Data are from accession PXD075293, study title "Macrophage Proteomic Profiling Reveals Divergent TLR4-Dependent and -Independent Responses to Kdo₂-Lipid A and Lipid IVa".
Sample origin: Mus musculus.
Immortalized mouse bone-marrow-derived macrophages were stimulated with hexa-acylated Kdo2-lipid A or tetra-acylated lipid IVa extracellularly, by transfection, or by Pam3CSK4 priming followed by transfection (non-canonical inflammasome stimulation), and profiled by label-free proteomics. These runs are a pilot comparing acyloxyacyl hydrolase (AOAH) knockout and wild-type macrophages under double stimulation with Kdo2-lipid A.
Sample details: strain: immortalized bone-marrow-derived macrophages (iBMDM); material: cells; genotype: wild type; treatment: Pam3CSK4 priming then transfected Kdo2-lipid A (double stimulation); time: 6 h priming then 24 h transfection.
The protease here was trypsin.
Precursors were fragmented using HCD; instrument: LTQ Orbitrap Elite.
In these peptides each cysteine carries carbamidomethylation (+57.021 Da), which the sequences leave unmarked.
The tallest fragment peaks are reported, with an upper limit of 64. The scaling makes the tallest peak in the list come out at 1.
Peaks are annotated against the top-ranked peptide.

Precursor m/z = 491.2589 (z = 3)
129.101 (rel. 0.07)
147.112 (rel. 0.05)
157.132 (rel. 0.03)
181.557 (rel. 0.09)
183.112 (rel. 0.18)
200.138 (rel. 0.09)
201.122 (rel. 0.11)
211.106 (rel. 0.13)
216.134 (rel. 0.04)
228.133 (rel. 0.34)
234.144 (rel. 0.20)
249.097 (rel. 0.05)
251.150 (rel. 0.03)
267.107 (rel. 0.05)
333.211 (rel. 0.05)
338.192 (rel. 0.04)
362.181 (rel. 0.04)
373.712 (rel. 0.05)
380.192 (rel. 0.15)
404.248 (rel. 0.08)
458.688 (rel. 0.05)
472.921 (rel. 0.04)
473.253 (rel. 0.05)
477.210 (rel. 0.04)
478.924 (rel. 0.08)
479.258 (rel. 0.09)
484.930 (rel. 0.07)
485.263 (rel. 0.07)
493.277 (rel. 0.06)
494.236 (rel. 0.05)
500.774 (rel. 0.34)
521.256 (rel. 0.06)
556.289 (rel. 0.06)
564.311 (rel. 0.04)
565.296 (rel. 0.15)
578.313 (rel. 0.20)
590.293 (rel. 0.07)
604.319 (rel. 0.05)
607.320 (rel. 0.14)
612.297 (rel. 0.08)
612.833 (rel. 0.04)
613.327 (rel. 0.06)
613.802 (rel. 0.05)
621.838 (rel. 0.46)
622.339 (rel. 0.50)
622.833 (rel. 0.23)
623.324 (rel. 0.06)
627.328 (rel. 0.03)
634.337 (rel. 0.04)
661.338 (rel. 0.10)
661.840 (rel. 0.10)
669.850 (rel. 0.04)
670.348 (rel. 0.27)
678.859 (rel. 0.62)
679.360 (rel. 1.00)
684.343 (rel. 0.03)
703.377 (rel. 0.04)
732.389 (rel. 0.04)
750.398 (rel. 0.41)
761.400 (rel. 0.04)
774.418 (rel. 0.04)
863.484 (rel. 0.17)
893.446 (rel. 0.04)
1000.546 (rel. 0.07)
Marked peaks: y1 +K (147.11), y2 +S (234.14), y6 (612.30), b7 (761.40), y1-18 (129.10), y2-18 (216.13), y12-17(2+) (590.29), p-18(3+) (485.26)
Matches:
1) KFLPGM[Oxidation]AVGFSSSK: likely, 65%
2) anything else: unlikely, 35%
Neutral mass: 1470.755 Da
Likely interfering peptide: LNLEHIATSSAVSK/3 at m/z 490.60, with b2 (228.13), y3 (333.21), y4 (404.25), y6 (578.31), b5 (607.32), y7 (679.36), y8 (750.40), y9 (863.48), y10 (1000.55)